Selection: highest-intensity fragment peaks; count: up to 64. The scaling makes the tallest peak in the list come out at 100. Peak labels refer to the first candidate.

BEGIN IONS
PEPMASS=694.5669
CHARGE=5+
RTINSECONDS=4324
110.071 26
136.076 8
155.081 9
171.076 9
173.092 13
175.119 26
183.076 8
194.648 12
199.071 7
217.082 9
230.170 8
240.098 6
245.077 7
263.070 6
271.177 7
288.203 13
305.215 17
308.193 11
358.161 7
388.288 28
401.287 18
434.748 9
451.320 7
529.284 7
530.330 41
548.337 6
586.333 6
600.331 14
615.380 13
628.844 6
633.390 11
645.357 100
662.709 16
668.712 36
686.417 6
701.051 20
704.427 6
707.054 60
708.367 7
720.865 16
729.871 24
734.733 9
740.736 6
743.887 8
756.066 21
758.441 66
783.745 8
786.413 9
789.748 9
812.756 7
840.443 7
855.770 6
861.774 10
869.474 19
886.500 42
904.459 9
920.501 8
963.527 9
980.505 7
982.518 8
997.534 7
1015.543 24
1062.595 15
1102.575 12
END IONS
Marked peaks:
- immonium H, 110.071
- a_2, 173.092
- y_1, 175.119
- b_2-H2O, 183.076
- int SE-H2O, 199.071
- int SE, 217.082
- int DE, 245.077
- int DM(ox), 263.070
- y_2-NH3, 271.177
- y_2, 288.203
- intact tag, 305.215
- b_3-H2O++, 308.193
- int LDE, 358.161
- y_3, 401.287
- y_7-H2O++, 434.748
- y_4, 530.330
- int K(tmtpro)D, 548.337
- b_8++, 600.331
- b_3-H2O, 615.380
- b_9++, 628.844
- b_3, 633.390
- y_5, 645.357
- b_13+++, 668.712
- b_4-H2O, 686.417
- b_4, 704.427
- b_14+++, 707.054
- b_11-H2O++, 720.865
- b_11++, 729.871
- b_15+++, 756.066
- y_6, 758.441
- b_12++, 786.413
- b_16+++, 789.748
- b_18+++, 861.774
- y_7-NH3, 869.474
- y_7, 886.500
- b_19+++, 904.459
- b_6, 963.527
- b_21+++, 980.505
- y_8-H2O, 997.534
- y_8, 1015.543
- b_7, 1062.595
- y_9, 1102.575
Call: EAK(tmtpro)AC(cam)VVHGSDLK(tmtpro)DM(ox)TSEQLDEILR 0.99
Modifications: a TMTpro tag on K3, carbamidomethylation on C5, a TMTpro tag on K13 and oxidation on M15; Molecular formula: C134[13C]14H248N36[15N]4O50S2; Error: +2.8 ppm; Cleavages seen: 20 of 24; Source protein: Sodium/potassium-transporting ATPase subunit alpha-2 (Atp1a2, Q6PIE5); Protein positions: 656-680

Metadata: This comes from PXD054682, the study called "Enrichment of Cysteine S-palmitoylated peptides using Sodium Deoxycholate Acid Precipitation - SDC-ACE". Organisms in this study: Acyrthosiphon pisum and Mus musculus. The sample: material: tissue membrane protein fraction (pooled TMT mix of six tissues); tmt channels: kidney, heart, brain, liver, brown adipose tissue, white adipose tissue (2 replicates each), tissue mixture; extract: SDC-ACE enriched de-palmitoylated peptides; method: TMTpro labelling, high pH RP fractionation, Orbitrap Exploris 480, HCD; fraction: high pH fraction 04. Enzymatic digestion was performed using trypsin. Peptide fragmentation: HCD.